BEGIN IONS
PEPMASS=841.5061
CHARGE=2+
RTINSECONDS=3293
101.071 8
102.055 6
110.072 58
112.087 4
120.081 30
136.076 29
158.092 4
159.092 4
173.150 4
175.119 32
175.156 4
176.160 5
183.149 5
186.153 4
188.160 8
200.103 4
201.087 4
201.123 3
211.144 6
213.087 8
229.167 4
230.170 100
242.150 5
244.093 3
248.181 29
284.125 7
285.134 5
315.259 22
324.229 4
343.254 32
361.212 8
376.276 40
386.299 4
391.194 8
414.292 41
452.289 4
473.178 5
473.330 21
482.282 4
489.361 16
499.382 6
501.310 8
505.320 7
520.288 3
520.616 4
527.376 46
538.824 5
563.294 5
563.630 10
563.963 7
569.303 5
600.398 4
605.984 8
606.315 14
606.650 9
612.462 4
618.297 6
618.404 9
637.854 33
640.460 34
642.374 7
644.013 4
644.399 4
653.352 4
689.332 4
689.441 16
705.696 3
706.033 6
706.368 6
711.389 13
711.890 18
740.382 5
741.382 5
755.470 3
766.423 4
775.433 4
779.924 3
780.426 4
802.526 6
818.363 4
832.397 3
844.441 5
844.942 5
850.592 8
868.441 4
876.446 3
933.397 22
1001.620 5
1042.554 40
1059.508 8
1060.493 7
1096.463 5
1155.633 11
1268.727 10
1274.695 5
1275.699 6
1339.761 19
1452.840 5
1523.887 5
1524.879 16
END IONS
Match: [+229.1629]-IALLPLLQAETDR
Confidence in the match: 0.99
Mods: a TMT 6/10/11-plex tag on the N-terminus
Theoretical neutral mass: 1680.9977 Da
Mass error: -0.0 ppm
Cleavages seen: 7 of 12
Source protein: NADH dehydrogenase [ubiquinone] 1 alpha subcomplex subunit 13 (NDUFA13, Q9P0J0)
Protein positions: 69-81
Species: Homo sapiens
Neutral mass: 1680.998 Da
Assigned peaks:
* 175.119 = y1
* 391.194 = y3
* 1042.554 = y9
* 1155.633 = y10
* 1268.727 = y11
* 1339.761 = y12
* 343.254 = b1
* 414.292 = b2
* 527.376 = b3
* 640.460 = b4
* 850.592 = b6
* 158.092 = y1-NH3
* 315.259 = a1
* 386.299 = a2
* 499.382 = a3
* 612.462 = a4
* 324.229 = internal-LLP
* 452.289 = internal-PLLQ
* 101.071 = Imm-Q
* 102.055 = Imm-E
* 112.087 = Imm-R-NH3
* 230.170 = tag ion

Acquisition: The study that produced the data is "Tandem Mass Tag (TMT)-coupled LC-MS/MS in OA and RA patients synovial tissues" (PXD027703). The sample originates from Homo sapiens. Experimental condition: run type: fraction series; material: synovial tissue; mixed groups: rheumatoid arthritis pools and osteoarthritis pools; extract: high pH reversed-phase peptide fraction. Proteolysis: trypsin. Precursors were fragmented using HCD; instrument: Q Exactive.